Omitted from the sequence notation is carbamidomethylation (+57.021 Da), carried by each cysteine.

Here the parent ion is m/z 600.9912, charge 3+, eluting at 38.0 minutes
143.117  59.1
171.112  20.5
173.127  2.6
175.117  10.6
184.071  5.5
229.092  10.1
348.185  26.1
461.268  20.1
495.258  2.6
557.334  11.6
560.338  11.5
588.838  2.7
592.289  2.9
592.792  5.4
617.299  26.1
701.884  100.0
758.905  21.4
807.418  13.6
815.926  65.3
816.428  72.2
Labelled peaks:
y4: 348.19
y5 +L: 461.27
y6 +V: 560.34
y11++: 588.84
y13++ +PE: 701.88
y14++ +N: 758.91
y15++ +N: 815.93
b2 +AV: 171.11
y15-NH3++: 807.42
a2: 143.12
NN internal: 229.09
y15++ M+1: 816.43
Interpretation: AVNNPERPYTVVLGGSK [highly likely]
Modifications: none
Calculated mass: 1799.9530 Da
Backbone bonds with an ion: 7 of 16
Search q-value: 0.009
Neutral mass: 1799.952 Da

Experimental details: The peptides come from proteins digested with trypsin. Data were collected on Q Exactive.